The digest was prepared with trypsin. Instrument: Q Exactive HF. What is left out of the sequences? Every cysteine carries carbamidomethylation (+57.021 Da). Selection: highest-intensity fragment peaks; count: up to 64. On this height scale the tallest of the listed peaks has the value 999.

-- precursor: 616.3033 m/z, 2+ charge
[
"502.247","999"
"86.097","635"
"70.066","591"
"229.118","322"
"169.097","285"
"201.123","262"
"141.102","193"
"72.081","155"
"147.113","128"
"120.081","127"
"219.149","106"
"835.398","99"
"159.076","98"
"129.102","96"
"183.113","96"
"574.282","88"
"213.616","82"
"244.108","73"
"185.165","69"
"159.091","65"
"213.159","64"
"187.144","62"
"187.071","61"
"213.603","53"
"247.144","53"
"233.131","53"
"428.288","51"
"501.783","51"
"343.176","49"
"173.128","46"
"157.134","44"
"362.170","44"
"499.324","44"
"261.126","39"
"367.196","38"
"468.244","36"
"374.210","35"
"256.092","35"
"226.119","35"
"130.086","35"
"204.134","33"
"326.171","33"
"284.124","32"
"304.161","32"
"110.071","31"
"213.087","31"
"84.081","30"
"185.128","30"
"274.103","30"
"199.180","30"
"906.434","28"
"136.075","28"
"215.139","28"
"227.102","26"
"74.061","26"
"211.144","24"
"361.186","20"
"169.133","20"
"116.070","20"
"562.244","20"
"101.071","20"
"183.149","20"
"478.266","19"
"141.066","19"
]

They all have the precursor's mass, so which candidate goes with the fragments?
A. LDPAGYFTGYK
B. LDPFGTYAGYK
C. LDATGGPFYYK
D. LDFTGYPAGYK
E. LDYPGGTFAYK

The answer is LDPAGYFTGYK, option A.

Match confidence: 99%
Peak identities: 502.247 -> y9^2, 86.097 -> imm(L/I), 70.066 -> imm(P), 229.118 -> b2, 169.097 -> int PA, 201.123 -> a2, 141.102 -> int PA-CO, 147.113 -> y1, 120.081 -> imm(F), 835.398 -> y7, 159.076 -> int TG, 129.102 -> y1-H2O, 367.196 -> y3, 468.244 -> y4, 226.119 -> int PAG, 130.086 -> y1-NH3, 326.171 -> b3, 284.124 -> int DPA, 213.087 -> int DP, 84.081 -> imm(K-NH3), 906.434 -> y8, 136.075 -> imm(Y), 74.061 -> imm(T), 141.066 -> int TG-H2O